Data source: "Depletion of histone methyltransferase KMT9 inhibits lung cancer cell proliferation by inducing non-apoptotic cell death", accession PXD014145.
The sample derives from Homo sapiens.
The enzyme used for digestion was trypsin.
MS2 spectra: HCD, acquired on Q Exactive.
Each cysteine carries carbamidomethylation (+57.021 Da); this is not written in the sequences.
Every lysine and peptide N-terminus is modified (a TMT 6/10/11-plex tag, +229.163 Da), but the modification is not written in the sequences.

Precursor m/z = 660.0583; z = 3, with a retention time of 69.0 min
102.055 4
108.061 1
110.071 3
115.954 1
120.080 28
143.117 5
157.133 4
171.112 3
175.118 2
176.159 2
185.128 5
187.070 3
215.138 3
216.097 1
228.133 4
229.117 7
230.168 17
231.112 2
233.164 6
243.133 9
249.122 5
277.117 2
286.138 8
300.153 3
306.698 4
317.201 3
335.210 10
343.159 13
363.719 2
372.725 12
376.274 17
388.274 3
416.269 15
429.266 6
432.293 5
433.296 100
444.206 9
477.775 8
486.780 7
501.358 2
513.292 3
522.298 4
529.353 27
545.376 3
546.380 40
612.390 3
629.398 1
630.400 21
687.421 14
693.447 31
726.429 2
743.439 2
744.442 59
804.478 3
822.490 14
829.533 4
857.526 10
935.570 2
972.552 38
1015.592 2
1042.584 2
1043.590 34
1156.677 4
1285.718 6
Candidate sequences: {"SVLTGGLDALEFIGK": "almost certain, 99%"}
PTMs: only the fixed ones | Matched intensity: 86% | Protein's organism: Homo sapiens | Precursor neutral mass: 1977.153 Da | Residues whose order the peaks leave open: none
Identified fragments:
mz,ion
102.055,Imm-E
120.080,Imm-F
143.117,internal-GL-CO
157.133,internal-AL-CO
171.112,internal-GL
185.128,internal-AL
187.070,internal-DA
215.138,internal-LT
216.097,internal-TGG
228.133,internal-GGL
229.117,internal-LD
230.168,whole tag
243.133,internal-LE
249.122,internal-EF-CO
277.117,internal-EF
286.138,internal-GLD
300.153,internal-LDA
317.201,b1
343.159,internal-GGLD
376.274,y1
388.274,a2
416.269,b2
433.296,y2
501.358,a3
529.353,b3
546.380,y3
612.390,b4-H2O
630.400,b4
687.421,b5
693.447,y4
726.429,b6-H2O
744.442,b6
804.478,y5-H2O
822.490,y5
829.533,a7
857.526,b7
935.570,y6
972.552,b8
1015.592,a9
1043.590,b9
1156.677,b10
1285.718,b11